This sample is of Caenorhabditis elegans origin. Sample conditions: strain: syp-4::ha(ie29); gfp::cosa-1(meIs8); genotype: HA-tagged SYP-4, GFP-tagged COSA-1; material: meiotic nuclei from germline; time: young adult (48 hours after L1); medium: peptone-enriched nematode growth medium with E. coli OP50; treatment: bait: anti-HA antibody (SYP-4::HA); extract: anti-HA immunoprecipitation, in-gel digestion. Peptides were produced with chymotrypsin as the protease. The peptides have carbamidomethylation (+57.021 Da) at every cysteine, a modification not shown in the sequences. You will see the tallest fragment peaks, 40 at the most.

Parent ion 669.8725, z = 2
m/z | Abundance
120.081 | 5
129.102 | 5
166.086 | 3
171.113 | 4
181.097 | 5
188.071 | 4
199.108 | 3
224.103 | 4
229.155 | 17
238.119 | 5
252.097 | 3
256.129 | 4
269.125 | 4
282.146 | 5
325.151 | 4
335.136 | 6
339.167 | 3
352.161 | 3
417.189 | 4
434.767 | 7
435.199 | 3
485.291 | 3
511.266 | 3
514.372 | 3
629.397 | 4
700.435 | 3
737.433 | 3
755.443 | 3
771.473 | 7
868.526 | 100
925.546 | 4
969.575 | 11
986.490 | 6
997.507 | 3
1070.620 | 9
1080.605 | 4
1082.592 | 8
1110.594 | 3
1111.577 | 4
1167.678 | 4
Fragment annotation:
- y4, 514.372
- y5 +D, 629.397
- y6 +A, 700.435
- y7 +A, 771.473
- y8 +P, 868.526
- y8 2+, 434.767
- y9 +T, 969.575
- y9 2+, 485.291
- y10 +T, 1070.620
- y11 +P, 1167.678
- b3 +NGP, 269.125
- b3-NH3, 252.097
- b4-H2O, 352.161
- int PT-CO, 171.113
- int PT-H2O, 181.097
- int PT, 199.108
- int GPT-H2O, 238.119
- int GPT, 256.129
- int PAADR, 511.266
Sequences that fit:
#1 NGPTTPAADRILL - 99%
Mods: none
Formula: C58H99N17O19
Theoretical neutral mass: 1337.7303 Da
Intensity explained: 65%
Cleavages seen: 8 of 12
Protein's organism: Caenorhabditis elegans
Neutral mass: 1337.730 Da
Order not fixed by the main ion series: N1-G2, R10-L13